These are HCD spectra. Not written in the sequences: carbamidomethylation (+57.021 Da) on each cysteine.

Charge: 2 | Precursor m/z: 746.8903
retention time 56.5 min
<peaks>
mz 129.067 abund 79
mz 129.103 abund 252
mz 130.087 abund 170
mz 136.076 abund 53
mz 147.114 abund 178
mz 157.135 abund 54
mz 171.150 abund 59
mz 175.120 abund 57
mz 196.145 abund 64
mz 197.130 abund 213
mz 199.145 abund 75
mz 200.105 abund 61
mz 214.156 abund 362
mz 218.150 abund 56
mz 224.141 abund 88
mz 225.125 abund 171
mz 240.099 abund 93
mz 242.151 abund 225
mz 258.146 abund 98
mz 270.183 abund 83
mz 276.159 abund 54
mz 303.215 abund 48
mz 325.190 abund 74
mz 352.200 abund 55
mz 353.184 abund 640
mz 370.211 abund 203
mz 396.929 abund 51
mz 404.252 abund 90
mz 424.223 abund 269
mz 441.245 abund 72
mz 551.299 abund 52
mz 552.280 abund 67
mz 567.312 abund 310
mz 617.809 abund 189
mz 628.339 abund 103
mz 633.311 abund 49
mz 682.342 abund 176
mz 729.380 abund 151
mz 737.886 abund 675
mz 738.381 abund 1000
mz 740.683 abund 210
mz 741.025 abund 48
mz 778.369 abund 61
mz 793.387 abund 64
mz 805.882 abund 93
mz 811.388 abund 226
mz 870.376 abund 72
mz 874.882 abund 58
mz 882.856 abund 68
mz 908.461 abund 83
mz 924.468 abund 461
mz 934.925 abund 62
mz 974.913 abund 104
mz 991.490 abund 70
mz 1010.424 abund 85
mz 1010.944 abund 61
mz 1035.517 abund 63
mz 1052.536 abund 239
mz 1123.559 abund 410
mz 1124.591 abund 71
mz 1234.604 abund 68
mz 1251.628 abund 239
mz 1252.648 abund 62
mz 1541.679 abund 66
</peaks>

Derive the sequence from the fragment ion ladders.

The precursor sits at m/z 746.8903 with charge 2+, so the neutral mass is 1491.766 Da.

y series read C-terminus first; origin at water plus a proton (19.018):
y1 147.114: +128.096 = K
y2 276.159: +129.045 = E
y3 404.252: +128.093 = K
y4 567.312: +163.060 = Y
y5 682.342: +115.030 = D
y6 811.388: +129.046 = E
y7 924.468: +113.080 = L/I
y8 1052.536: +128.068 = Q
y9 1123.559: +71.023 = A
y10 1251.628: +128.069 = Q
Taking the last y ion from MH+ leaves 241.15 = a mass that would fit L/I + Q

b ladder, starting at 1.007 for a proton, read from the N-terminus:
b2 242.151: +241.144 = a mass that would fit L/I + Q
b3 370.211: +128.060 = Q
b4 441.245: +71.034 = A

These steps get as far as <gap 241.144>QAQLEDYKEK, leaving the gaps open. Mass does not tell L from I, so L stands for either.

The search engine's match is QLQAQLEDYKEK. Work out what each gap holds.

QL weighs 241.143, for the gap of 241.144.
Calculated mass 1491.757 Da; observed 1491.766 Da.

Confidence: 99%
Peaks accounted for:
129.103,y1-H2O
130.087,y1-NH3
136.076,Imm-Y
147.114,y1
200.105,int. QA
214.156,a2
224.141,b2-H2O
225.125,b2-NH3
242.151,b2
258.146,y2-H2O
276.159,y2
352.200,b3-H2O
353.184,b3-NH3
370.211,b3
404.252,y3
424.223,b4-NH3
441.245,b4
551.299,b5-H2O
552.280,b5-NH3
567.312,y4
617.809,y10-NH3++
682.342,y5
737.886,prec-H2O++
738.381,prec-NH3++
793.387,y6-H2O
811.388,y6
908.461,b8-H2O
924.468,y7
1035.517,y8-NH3
1052.536,y8
1123.559,y9
1234.604,y10-NH3
1251.628,y10